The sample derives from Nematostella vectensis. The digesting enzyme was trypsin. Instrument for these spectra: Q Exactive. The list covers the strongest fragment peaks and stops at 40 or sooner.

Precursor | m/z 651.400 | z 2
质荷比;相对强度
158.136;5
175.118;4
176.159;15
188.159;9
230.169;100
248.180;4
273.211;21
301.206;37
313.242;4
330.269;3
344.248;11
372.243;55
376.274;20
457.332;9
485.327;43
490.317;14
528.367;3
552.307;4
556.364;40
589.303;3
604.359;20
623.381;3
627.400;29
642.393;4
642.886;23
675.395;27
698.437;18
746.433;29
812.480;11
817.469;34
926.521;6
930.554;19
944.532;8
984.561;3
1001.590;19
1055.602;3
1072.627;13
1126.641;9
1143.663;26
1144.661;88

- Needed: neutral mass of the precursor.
  The value is 1300.785 Da, the product of (m/z − 1.00728) and 2.

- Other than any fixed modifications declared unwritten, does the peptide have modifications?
  Yes: a TMT 6/10/11-plex tag on the N-terminus and a TMT 6/10/11-plex tag on K9.

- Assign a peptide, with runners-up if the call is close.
  [+229.1629]-AALAAANNK[+229.1629] (99%)

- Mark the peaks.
  230.169 [whole tag] | 273.211 [a1] | 301.206 [b1] | 344.248 [a2] | 372.243 [b2] | 376.274 [y1] | 457.332 [a3] | 485.327 [b3] | 490.317 [y2] | 528.367 [a4] | 556.364 [b4] | 604.359 [y3] | 627.400 [b5] | 642.393 [precursor-H2O 2+] | 642.886 [precursor-NH3 2+] | 675.395 [y4] | 698.437 [b6] | 746.433 [y5] | 812.480 [b7] | 817.469 [y6] | 926.521 [b8] | 930.554 [y7] | 984.561 [y8-NH3] | 1001.590 [y8]

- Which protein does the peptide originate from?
  Peptidase M20 domain-containing protein 2 (NEMVEDRAFT_v1g132910, A7SUT4), residues 114 to 122.

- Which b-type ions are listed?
  b1, b2, b3, b4, b5, b6, b7 and b8.

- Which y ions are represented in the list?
  y1, y2, y3, y4, y5, y6, y7 and y8.

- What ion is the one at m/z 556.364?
  m/z: 556.364 | Ion: b4 | Description: the first 4 residues (AALA), charge 1+